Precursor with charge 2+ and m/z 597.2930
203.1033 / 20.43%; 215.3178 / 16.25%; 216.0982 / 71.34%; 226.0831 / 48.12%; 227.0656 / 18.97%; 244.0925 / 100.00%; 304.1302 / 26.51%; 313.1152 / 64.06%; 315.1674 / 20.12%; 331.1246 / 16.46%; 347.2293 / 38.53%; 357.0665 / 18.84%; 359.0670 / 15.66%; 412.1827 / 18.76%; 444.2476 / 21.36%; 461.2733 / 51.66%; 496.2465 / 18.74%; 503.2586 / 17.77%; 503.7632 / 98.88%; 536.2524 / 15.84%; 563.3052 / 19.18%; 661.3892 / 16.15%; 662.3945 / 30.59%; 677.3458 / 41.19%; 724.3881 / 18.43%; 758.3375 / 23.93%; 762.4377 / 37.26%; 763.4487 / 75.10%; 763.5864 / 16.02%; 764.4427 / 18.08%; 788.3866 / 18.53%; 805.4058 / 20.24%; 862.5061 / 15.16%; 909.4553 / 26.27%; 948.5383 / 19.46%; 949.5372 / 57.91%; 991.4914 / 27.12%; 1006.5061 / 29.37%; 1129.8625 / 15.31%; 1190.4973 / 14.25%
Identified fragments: 203.1033 b2, 496.2465 y7 2+, 563.3052 y4, 677.3458 y5, 788.3866 y6-NH3, 805.4058 y6, 991.4914 y7
Possible sequences:
1) TTWQNK[Lactyl]ESK [0.35]
2) TTWQNKESK[Lactyl] [0.05]
Measured neutral mass: 1192.571 Da

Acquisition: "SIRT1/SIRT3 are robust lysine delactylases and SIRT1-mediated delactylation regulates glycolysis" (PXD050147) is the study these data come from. Biological source: Homo sapiens. Conditions of this sample: strain: HepG2; material: cells; health: hepatoblastoma; genotype: SIRT1 knockout; extract: lysine lactylation peptide enrichment (pan anti-Kla). Cleavage enzyme: trypsin. Instrument = Q Exactive HF; fragmentation = HCD.